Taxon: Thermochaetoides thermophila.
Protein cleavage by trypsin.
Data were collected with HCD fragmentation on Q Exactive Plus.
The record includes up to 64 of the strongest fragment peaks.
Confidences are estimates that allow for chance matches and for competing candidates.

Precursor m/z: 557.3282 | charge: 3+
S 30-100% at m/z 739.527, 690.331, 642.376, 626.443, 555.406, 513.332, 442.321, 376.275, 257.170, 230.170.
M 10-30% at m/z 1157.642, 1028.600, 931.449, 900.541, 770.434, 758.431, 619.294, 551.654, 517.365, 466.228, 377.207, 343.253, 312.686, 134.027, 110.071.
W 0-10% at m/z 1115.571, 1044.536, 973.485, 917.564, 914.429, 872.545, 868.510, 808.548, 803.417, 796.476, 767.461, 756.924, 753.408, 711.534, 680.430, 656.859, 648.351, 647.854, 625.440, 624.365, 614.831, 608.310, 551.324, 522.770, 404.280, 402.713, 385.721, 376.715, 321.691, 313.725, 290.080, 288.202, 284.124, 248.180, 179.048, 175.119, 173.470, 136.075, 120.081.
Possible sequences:
#1 [TMT6plex]-LVIALC[Carbamidomethyl]Q[Deamidated]EHK[TMT6plex] | very strong
Modifications: a TMT 6/10/11-plex tag on the N-terminus, carbamidomethylation on C6, deamidation on Q7 and a TMT 6/10/11-plex tag on K10 | Error: -0.7 ppm | Matched intensity: 71% | Cleavages seen: 8 of 9 | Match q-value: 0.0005 | Observed mass: 1668.963 Da | Residues the ladder does not order: C6-Q7
Fragment annotation: imm H (110.071), intact tag (230.170), y2²⁺ (257.170), int C[Carbamidomethyl]Q[Deamidated] (290.080), y3-H2O²⁺ (312.686), y3²⁺ (321.691), b1 (343.253), y1 (376.275), y4-H2O²⁺ (377.207), b2 (442.321), y5²⁺ (466.228), y2 (513.332), y6²⁺ (522.770), p-H2O³⁺ (551.324), p-NH3³⁺ (551.654), b3 (555.406), y8²⁺ (614.831), y3-H2O (624.365), b4 (626.443), y3 (642.376), b9²⁺ (647.854), b9²⁺ iso1 (648.351), a5 (711.534), b5 (739.527), y4-H2O (753.408), y5-NH3 (914.429), y5 (931.449), b7 (1028.600), y6 (1044.536), y7 (1115.571), b8 (1157.642)